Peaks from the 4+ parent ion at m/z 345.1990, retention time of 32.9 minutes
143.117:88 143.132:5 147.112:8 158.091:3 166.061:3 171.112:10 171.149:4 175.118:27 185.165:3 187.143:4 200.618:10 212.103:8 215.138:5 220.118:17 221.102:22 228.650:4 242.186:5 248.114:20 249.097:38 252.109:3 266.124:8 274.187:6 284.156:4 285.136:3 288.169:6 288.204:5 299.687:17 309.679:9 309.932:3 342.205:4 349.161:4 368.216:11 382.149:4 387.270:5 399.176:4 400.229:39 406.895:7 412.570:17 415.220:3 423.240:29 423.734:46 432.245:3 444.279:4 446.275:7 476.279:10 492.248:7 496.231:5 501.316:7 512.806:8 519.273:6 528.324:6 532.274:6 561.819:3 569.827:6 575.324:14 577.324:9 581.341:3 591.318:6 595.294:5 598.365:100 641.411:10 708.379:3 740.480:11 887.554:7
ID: AAPNHFVLKPQR
Estimated probability: 99%
Runners-up: none close
Calculated mass: 1376.7677 Da
Precursor mass error: -0.6 ppm
Share of listed intensity explained: 21%
Bond coverage: 9 of 11
Protein's organism: Cricetulus griseus
Measured neutral mass: 1376.767 Da
Cleavage: one end was not made by the enzyme
Marked peaks: 158.091 = y1-NH3; 175.118 = y1; 200.618 = y3++; 309.679 = y10++++; 309.932 = y10++++ 13C; 342.205 = y8+++; 400.229 = y3; 412.570 = y10+++; 444.279 = y7++; 512.806 = y8++; 528.324 = y4; 569.827 = y9++; 641.411 = y5; 740.480 = y6; 887.554 = y7

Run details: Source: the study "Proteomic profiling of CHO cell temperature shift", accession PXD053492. The origin of the sample is Cricetulus griseus. The sample: strain: CHO-K1 (monoclonal antibody producing); material: cells; medium: SFM-II; treatment: temperature shift to 31 °C. The protease here was trypsin. Data were collected with HCD fragmentation on Orbitrap Eclipse.